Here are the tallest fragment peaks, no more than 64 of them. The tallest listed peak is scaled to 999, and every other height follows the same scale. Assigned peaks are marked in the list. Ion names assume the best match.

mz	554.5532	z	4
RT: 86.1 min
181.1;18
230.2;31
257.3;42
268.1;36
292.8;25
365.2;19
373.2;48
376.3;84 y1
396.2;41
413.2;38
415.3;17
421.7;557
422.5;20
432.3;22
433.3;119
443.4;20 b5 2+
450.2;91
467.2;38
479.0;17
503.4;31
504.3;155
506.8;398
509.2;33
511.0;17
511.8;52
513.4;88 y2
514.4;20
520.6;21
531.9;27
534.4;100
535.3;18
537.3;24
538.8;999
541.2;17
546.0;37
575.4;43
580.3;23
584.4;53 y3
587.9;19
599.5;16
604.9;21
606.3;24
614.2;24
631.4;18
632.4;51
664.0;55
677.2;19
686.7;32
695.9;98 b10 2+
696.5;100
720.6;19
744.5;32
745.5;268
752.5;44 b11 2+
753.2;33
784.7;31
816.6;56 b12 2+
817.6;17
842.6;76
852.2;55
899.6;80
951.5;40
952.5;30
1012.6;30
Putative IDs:
1. [TMT6plex]-RQELEAM[Oxidation]ASELQAHK[TMT6plex] (confidence 90%)
PTMs: a TMT 6/10/11-plex tag on the N-terminus, oxidation on M7 and a TMT 6/10/11-plex tag on K15
Formula: C88[13C]8H161N25[15N]2O30S
Monoisotopic mass: 2214.1832 Da
Intensity explained: 9%
Bond coverage: 6 of 14
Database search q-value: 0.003
Source protein: Periplakin (Ppl, Q9R269)
Location: 650-664
Organism: Mus musculus
Observed mass: 2214.184 Da

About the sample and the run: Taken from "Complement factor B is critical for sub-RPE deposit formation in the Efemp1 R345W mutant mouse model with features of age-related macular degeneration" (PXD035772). The material is from Mus musculus. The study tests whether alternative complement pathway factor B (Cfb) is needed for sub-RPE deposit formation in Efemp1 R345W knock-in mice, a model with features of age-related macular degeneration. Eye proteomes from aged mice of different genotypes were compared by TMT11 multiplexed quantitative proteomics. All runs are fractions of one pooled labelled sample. The enzyme used for digestion was trypsin. Recorded with CID fragmentation (instrument: Orbitrap Fusion Lumos). Low-resolution MS/MS; allow 0.5 m/z on fragment masses.